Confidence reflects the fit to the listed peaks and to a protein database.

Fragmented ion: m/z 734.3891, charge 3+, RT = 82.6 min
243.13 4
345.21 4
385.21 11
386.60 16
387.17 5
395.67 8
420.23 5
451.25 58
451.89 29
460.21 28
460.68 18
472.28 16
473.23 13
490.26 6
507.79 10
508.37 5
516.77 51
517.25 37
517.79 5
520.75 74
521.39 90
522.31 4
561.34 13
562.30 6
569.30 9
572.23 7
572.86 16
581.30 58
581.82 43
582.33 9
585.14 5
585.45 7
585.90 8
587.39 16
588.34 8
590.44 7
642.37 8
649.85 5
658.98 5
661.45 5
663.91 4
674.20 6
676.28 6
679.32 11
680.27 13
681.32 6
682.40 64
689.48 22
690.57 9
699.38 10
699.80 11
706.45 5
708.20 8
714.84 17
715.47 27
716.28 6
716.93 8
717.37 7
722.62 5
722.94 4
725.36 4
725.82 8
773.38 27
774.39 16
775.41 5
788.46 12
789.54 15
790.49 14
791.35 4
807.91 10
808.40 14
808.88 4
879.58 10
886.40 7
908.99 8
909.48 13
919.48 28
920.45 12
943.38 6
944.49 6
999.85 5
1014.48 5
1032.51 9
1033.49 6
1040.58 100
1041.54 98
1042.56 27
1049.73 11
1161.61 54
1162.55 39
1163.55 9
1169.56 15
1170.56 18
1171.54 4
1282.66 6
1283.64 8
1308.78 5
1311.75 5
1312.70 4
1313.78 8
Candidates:
  (tmtpro)-NAAQTELEPGLWDSPLR: secure
PTMs: a TMTpro tag on the N-terminus | Chemical formula: C91[13C]7H154N24[15N]2O31 | Error: +0.3 ppm | Share of listed intensity explained: 39% | Bond coverage: 10 of 16 | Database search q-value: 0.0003 | Protein's organism: Streptomyces formicae | Measured neutral mass: 2200.145 Da | Stretches of unproven order: N1-A2, T5-E6, P9-G10, D13-S14, P15-R17
Peak identities:
mz,ion
385.21,y3
387.17,y6++
490.26,b2
516.77,b7++
520.75,y9++
561.34,b3
562.30,b3 isotope
569.30,y5-H2O
581.30,b8++
585.45,y10++
587.39,y5
689.48,b4
690.57,b4 isotope
714.84,b11++
773.38,y6
774.39,y6 isotope
808.40,b12++
886.40,y7
908.99,b14++
919.48,b6
920.45,b6 isotope
1032.51,b7
1033.49,b7 isotope
1040.58,y9
1161.61,b8
1162.55,b8 isotope
1169.56,y10
1282.66,y11

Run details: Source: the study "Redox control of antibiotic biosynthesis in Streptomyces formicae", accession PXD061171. Organism of origin: Streptomyces formicae. Conditions of this sample: material: whole-cell biomass; medium: SFM agar; time: 5 days growth. Digest: trypsin. Mass spectrometer: Orbitrap Eclipse. Fragmentation method: CID. Expect fragment mass errors of up to 0.5 m/z.